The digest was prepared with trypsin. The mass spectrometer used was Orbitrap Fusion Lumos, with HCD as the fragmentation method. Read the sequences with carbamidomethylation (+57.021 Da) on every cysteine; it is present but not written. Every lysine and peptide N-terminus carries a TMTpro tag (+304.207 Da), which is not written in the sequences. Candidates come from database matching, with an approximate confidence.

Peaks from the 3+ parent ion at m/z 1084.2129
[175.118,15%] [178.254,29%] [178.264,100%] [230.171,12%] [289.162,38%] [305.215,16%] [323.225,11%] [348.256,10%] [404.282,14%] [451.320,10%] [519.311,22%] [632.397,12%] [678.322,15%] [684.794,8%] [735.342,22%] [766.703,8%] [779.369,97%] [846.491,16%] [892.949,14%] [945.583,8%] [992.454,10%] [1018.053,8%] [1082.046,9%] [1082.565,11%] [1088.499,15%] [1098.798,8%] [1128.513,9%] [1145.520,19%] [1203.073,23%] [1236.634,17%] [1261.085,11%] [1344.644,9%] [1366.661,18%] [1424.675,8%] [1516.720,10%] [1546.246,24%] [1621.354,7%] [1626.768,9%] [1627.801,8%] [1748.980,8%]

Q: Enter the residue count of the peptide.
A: Number of residues: 27.

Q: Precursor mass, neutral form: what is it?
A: 3249.617 Da. Working: subtract the proton mass 1.00728 from the m/z, then multiply by 3.

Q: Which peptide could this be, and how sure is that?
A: VDLVDENFTELRGEIAGPPDTPYEGGR [almost certain]

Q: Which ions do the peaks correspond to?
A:
m/z 175.118: y1
m/z 289.162: y3
m/z 305.215: tag ion
m/z 404.282: b1
m/z 519.311: b2
m/z 632.397: b3
m/z 678.322: y6
m/z 779.369: y7
m/z 846.491: b5
m/z 892.949: y17^2
m/z 1088.499: y10
m/z 1145.520: y11
m/z 1203.073: y22^2
m/z 1236.634: b8
m/z 1366.661: y25^2

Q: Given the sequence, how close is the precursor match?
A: Computed m/z 1084.2111, giving +1.7 ppm error.